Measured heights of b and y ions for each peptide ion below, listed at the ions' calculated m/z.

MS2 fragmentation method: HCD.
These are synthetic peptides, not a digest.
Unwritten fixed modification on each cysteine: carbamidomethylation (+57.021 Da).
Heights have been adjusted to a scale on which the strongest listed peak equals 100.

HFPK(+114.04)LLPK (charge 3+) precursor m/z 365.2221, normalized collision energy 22
Mz:147.113 | abundance:17 | ann:y1
Mz:244.166 | abundance:100 | ann:y2
Mz:285.135 | abundance:38 | ann:b2
Mz:312.666 | abundance:8 | ann:b4^2
Mz:357.250 | abundance:32 | ann:y3
Mz:369.208 | abundance:15 | ann:b5^2
Mz:405.266 | abundance:9 | ann:y6^2
Mz:425.750 | abundance:11 | ann:b6^2
Mz:470.334 | abundance:27 | ann:y4
Mz:474.277 | abundance:4 | ann:b7^2
Mz:624.325 | abundance:7 | ann:b4
Mz:737.409 | abundance:9 | ann:b5

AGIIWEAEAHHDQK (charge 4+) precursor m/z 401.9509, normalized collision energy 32
Mz:129.066 | abundance:16 | ann:b2
Mz:147.113 | abundance:51 | ann:y1
Mz:242.150 | abundance:100 | ann:b3
Mz:275.171 | abundance:44 | ann:y2
Mz:332.662 | abundance:10 | ann:y5^2
Mz:355.234 | abundance:16 | ann:b4
Mz:368.180 | abundance:40 | ann:y6^2
Mz:390.198 | abundance:18 | ann:y3
Mz:432.702 | abundance:15 | ann:y7^2
Mz:468.220 | abundance:34 | ann:y8^2
Mz:527.257 | abundance:59 | ann:y4
Mz:532.741 | abundance:10 | ann:y9^2
Mz:541.313 | abundance:12 | ann:b5
Mz:625.781 | abundance:8 | ann:y10^2
Mz:664.316 | abundance:27 | ann:y5
Mz:735.353 | abundance:24 | ann:y6
Mz:864.396 | abundance:10 | ann:y7
Mz:935.433 | abundance:15 | ann:y8

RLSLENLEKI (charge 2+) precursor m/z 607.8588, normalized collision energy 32
Mz:132.102 | abundance:3 | ann:y1
Mz:260.197 | abundance:37 | ann:y2
Mz:270.192 | abundance:2 | ann:b2
Mz:300.179 | abundance:2 | ann:b5^2
Mz:357.201 | abundance:2 | ann:b6^2
Mz:389.239 | abundance:4 | ann:y3
Mz:413.743 | abundance:2 | ann:b7^2
Mz:470.309 | abundance:10 | ann:b4
Mz:542.311 | abundance:1 | ann:b9^2
Mz:599.351 | abundance:33 | ann:b5
Mz:616.366 | abundance:3 | ann:y5
Mz:713.394 | abundance:56 | ann:b6
Mz:826.478 | abundance:36 | ann:b7
Mz:955.521 | abundance:100 | ann:b8
Mz:1083.616 | abundance:4 | ann:b9

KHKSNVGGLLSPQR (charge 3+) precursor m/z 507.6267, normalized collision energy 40
Mz:175.119 | abundance:32 | ann:y1
Mz:200.619 | abundance:15 | ann:y3^2
Mz:244.135 | abundance:4 | ann:y4^2
Mz:266.161 | abundance:21 | ann:b2
Mz:298.169 | abundance:4 | ann:b5^2
Mz:303.178 | abundance:9 | ann:y2
Mz:347.703 | abundance:4 | ann:b6^2
Mz:376.214 | abundance:3 | ann:b7^2
Mz:394.256 | abundance:2 | ann:b3
Mz:400.230 | abundance:58 | ann:y3
Mz:404.725 | abundance:9 | ann:b8^2
Mz:461.267 | abundance:8 | ann:b9^2
Mz:481.288 | abundance:2 | ann:b4
Mz:487.262 | abundance:100 | ann:y4
Mz:595.331 | abundance:6 | ann:b5
Mz:600.346 | abundance:73 | ann:y5
Mz:628.359 | abundance:4 | ann:y12^2
Mz:694.399 | abundance:3 | ann:b6
Mz:696.889 | abundance:2 | ann:y13^2
Mz:713.430 | abundance:8 | ann:y6
Mz:751.421 | abundance:2 | ann:b7
Mz:770.452 | abundance:23 | ann:y7
Mz:808.442 | abundance:10 | ann:b8
Mz:827.473 | abundance:41 | ann:y8
Mz:921.526 | abundance:8 | ann:b9
Mz:926.542 | abundance:2 | ann:y9
Mz:1040.585 | abundance:1 | ann:y10
Mz:1127.617 | abundance:7 | ann:y11

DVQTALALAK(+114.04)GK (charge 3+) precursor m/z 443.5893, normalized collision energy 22
Mz:147.113 | abundance:6 | ann:y1
Mz:204.134 | abundance:12 | ann:y2
Mz:215.103 | abundance:25 | ann:b2
Mz:259.158 | abundance:8 | ann:y4^2
Mz:315.700 | abundance:21 | ann:y5^2
Mz:343.161 | abundance:18 | ann:b3
Mz:351.219 | abundance:7 | ann:y6^2
Mz:407.761 | abundance:6 | ann:y7^2
Mz:443.279 | abundance:44 | ann:y8^2
Mz:444.209 | abundance:100 | ann:b4
Mz:446.272 | abundance:32 | ann:y3
Mz:493.803 | abundance:13 | ann:y9^2
Mz:515.246 | abundance:11 | ann:b5
Mz:517.309 | abundance:79 | ann:y4
Mz:557.833 | abundance:45 | ann:y10^2
Mz:628.330 | abundance:21 | ann:b6
Mz:630.393 | abundance:35 | ann:y5
Mz:699.367 | abundance:29 | ann:b7
Mz:701.430 | abundance:28 | ann:y6
Mz:812.451 | abundance:3 | ann:b8
Mz:814.515 | abundance:8 | ann:y7
Mz:885.552 | abundance:6 | ann:y8

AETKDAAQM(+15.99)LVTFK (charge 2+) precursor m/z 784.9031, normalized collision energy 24
Mz:147.113 | abundance:10 | ann:y1
Mz:201.087 | abundance:10 | ann:b2
Mz:294.181 | abundance:16 | ann:y2
Mz:302.135 | abundance:5 | ann:b3
Mz:395.229 | abundance:46 | ann:y3
Mz:430.230 | abundance:5 | ann:b4
Mz:481.716 | abundance:5 | ann:b9^2
Mz:494.297 | abundance:10 | ann:y4
Mz:538.258 | abundance:4 | ann:b10^2
Mz:545.257 | abundance:19 | ann:b5
Mz:587.792 | abundance:3 | ann:b11^2
Mz:607.381 | abundance:6 | ann:y5
Mz:616.294 | abundance:15 | ann:b6
Mz:634.339 | abundance:22 | ann:y11^2
Mz:638.316 | abundance:6 | ann:b12^2
Mz:684.863 | abundance:100 | ann:y12^2
Mz:687.331 | abundance:10 | ann:b7
Mz:749.385 | abundance:7 | ann:y13^2
Mz:754.417 | abundance:7 | ann:y6
Mz:815.389 | abundance:4 | ann:b8
Mz:882.475 | abundance:14 | ann:y7
Mz:953.512 | abundance:21 | ann:y8
Mz:962.425 | abundance:4 | ann:b9
Mz:1024.550 | abundance:23 | ann:y9
Mz:1075.509 | abundance:2 | ann:b10
Mz:1139.577 | abundance:46 | ann:y10
Mz:1174.577 | abundance:24 | ann:b11
Mz:1267.672 | abundance:3 | ann:y11
Mz:1275.625 | abundance:9 | ann:b12
Mz:1368.719 | abundance:4 | ann:y12
Mz:1422.693 | abundance:5 | ann:b13

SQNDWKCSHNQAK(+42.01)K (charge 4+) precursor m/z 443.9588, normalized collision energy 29
Mz:147.113 | abundance:27 | ann:y1
Mz:159.113 | abundance:3 | ann:y2^2
Mz:216.098 | abundance:52 | ann:b2
Mz:315.682 | abundance:5 | ann:y5^2
Mz:317.218 | abundance:25 | ann:y2
Mz:330.141 | abundance:2 | ann:b3
Mz:338.831 | abundance:1 | ann:y8^3
Mz:381.529 | abundance:5 | ann:y9^3
Mz:384.212 | abundance:16 | ann:y6^2
Mz:388.255 | abundance:27 | ann:y3
Mz:427.728 | abundance:19 | ann:y7^2
Mz:443.556 | abundance:96 | ann:y10^3
Mz:445.168 | abundance:14 | ann:b4
Mz:481.898 | abundance:20 | ann:y11^3
Mz:507.743 | abundance:100 | ann:y8^2
Mz:516.314 | abundance:15 | ann:y4
Mz:519.912 | abundance:63 | ann:y12^3
Mz:562.599 | abundance:6 | ann:y13^3
Mz:571.790 | abundance:79 | ann:y9^2
Mz:630.357 | abundance:38 | ann:y5
Mz:664.830 | abundance:28 | ann:y10^2
Mz:722.344 | abundance:16 | ann:y11^2
Mz:767.416 | abundance:8 | ann:y6
Mz:779.365 | abundance:2 | ann:y12^2
Mz:854.448 | abundance:7 | ann:y7
Mz:1014.479 | abundance:9 | ann:y8

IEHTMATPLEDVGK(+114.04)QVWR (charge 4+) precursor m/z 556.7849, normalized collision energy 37
Mz:175.119 | abundance:51 | ann:y1
Mz:243.134 | abundance:18 | ann:b2
Mz:361.198 | abundance:70 | ann:y2
Mz:380.193 | abundance:28 | ann:b3
Mz:392.687 | abundance:4 | ann:b7^2
Mz:415.735 | abundance:11 | ann:y5^2
Mz:444.246 | abundance:8 | ann:y6^2
Mz:460.267 | abundance:57 | ann:y3
Mz:480.925 | abundance:2 | ann:y11^3
Mz:481.241 | abundance:32 | ann:b4
Mz:493.780 | abundance:7 | ann:y7^2
Mz:551.294 | abundance:4 | ann:y8^2
Mz:588.325 | abundance:94 | ann:y4
Mz:612.281 | abundance:24 | ann:b5
Mz:615.815 | abundance:7 | ann:y9^2
Mz:672.357 | abundance:4 | ann:y10^2
Mz:683.318 | abundance:44 | ann:b6
Mz:720.883 | abundance:19 | ann:y11^2
Mz:784.366 | abundance:18 | ann:b7
Mz:830.463 | abundance:27 | ann:y5
Mz:887.485 | abundance:100 | ann:y6
Mz:986.553 | abundance:29 | ann:y7
Mz:1101.580 | abundance:32 | ann:y8
Mz:1230.623 | abundance:37 | ann:y9
Mz:1343.707 | abundance:14 | ann:y10

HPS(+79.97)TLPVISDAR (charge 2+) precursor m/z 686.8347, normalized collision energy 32
Mz:175.119 | abundance:13 | ann:y1
Mz:235.119 | abundance:100 | ann:b2
Mz:246.156 | abundance:69 | ann:y2
Mz:379.214 | abundance:3 | ann:y7^2
Mz:448.215 | abundance:8 | ann:y4
Mz:561.299 | abundance:6 | ann:y5
Mz:616.249 | abundance:5 | ann:b5
Mz:618.305 | abundance:8 | ann:y11^2
Mz:757.420 | abundance:64 | ann:y7
Mz:870.504 | abundance:11 | ann:y8
Mz:971.552 | abundance:20 | ann:y9

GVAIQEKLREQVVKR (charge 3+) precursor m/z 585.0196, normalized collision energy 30
Mz:157.097 | abundance:31 | ann:b2
Mz:175.119 | abundance:77 | ann:y1
Mz:228.134 | abundance:46 | ann:b3
Mz:514.322 | abundance:8 | ann:y8^2
Mz:578.370 | abundance:23 | ann:y9^2
Mz:642.891 | abundance:38 | ann:y10^2
Mz:706.920 | abundance:100 | ann:y11^2
Mz:763.462 | abundance:46 | ann:y12^2
Mz:798.981 | abundance:100 | ann:y13^2

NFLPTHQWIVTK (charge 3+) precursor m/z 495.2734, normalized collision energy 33
Mz:147.113 | abundance:38 | ann:y1
Mz:248.160 | abundance:44 | ann:y2
Mz:262.119 | abundance:21 | ann:b2
Mz:347.229 | abundance:24 | ann:y3
Mz:375.203 | abundance:13 | ann:b3
Mz:456.259 | abundance:43 | ann:y7^2
Mz:460.313 | abundance:9 | ann:y4
Mz:506.782 | abundance:26 | ann:y8^2
Mz:555.309 | abundance:100 | ann:y9^2
Mz:611.851 | abundance:14 | ann:y10^2
Mz:646.392 | abundance:12 | ann:y5
Mz:774.451 | abundance:20 | ann:y6
Mz:911.510 | abundance:18 | ann:y7
Mz:1012.557 | abundance:13 | ann:y8
Mz:1109.610 | abundance:5 | ann:y9

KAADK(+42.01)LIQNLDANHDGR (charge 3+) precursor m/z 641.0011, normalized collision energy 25
Mz:200.139 | abundance:6 | ann:b2
Mz:232.140 | abundance:47 | ann:y2
Mz:335.157 | abundance:17 | ann:y6^2
Mz:335.200 | abundance:6 | ann:b6^2
Mz:347.167 | abundance:7 | ann:y3
Mz:386.203 | abundance:29 | ann:b4
Mz:392.670 | abundance:9 | ann:y7^2
Mz:449.212 | abundance:18 | ann:y8^2
Mz:455.771 | abundance:8 | ann:b8^2
Mz:484.226 | abundance:8 | ann:y4
Mz:506.234 | abundance:21 | ann:y9^2
Mz:512.793 | abundance:48 | ann:b9^2
Mz:556.309 | abundance:9 | ann:b5
Mz:569.335 | abundance:28 | ann:b10^2
Mz:570.263 | abundance:22 | ann:y10^2
Mz:598.269 | abundance:28 | ann:y5
Mz:662.367 | abundance:9 | ann:b12^2
Mz:669.306 | abundance:20 | ann:y6
Mz:683.347 | abundance:24 | ann:y12^2
Mz:768.400 | abundance:58 | ann:y13^2
Mz:782.477 | abundance:49 | ann:b7
Mz:784.333 | abundance:95 | ann:y7
Mz:825.913 | abundance:10 | ann:y14^2
Mz:845.431 | abundance:100 | ann:b15^2
Mz:861.432 | abundance:41 | ann:y15^2
Mz:896.950 | abundance:82 | ann:y16^2
Mz:910.536 | abundance:29 | ann:b8
Mz:1011.460 | abundance:41 | ann:y9
Mz:1024.579 | abundance:30 | ann:b9
Mz:1139.519 | abundance:24 | ann:y10
Mz:1252.690 | abundance:9 | ann:b11

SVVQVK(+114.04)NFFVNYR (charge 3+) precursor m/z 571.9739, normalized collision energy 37
Mz:175.119 | abundance:28 | ann:y1
Mz:187.108 | abundance:67 | ann:b2
Mz:286.176 | abundance:9 | ann:b3
Mz:338.182 | abundance:16 | ann:y2
Mz:414.235 | abundance:7 | ann:b4
Mz:452.225 | abundance:57 | ann:y3
Mz:513.303 | abundance:3 | ann:b5
Mz:551.294 | abundance:100 | ann:y4
Mz:601.309 | abundance:6 | ann:y8^2
Mz:698.362 | abundance:92 | ann:y5
Mz:845.430 | abundance:53 | ann:y6
Mz:959.473 | abundance:78 | ann:y7
Mz:1201.611 | abundance:30 | ann:y8
Mz:1300.680 | abundance:16 | ann:y9

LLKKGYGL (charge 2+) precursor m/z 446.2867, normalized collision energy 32
Mz:132.102 | abundance:9 | ann:y1
Mz:189.123 | abundance:12 | ann:y2
Mz:227.175 | abundance:9 | ann:b2
Mz:242.186 | abundance:4 | ann:b4^2
Mz:333.203 | abundance:4 | ann:y6^2
Mz:380.739 | abundance:1 | ann:b7^2
Mz:389.745 | abundance:33 | ann:y7^2
Mz:483.365 | abundance:1 | ann:b4
Mz:537.303 | abundance:33 | ann:y5
Mz:540.387 | abundance:2 | ann:b5
Mz:665.398 | abundance:100 | ann:y6
Mz:703.450 | abundance:4 | ann:b6
Mz:760.472 | abundance:6 | ann:b7
Mz:778.482 | abundance:44 | ann:y7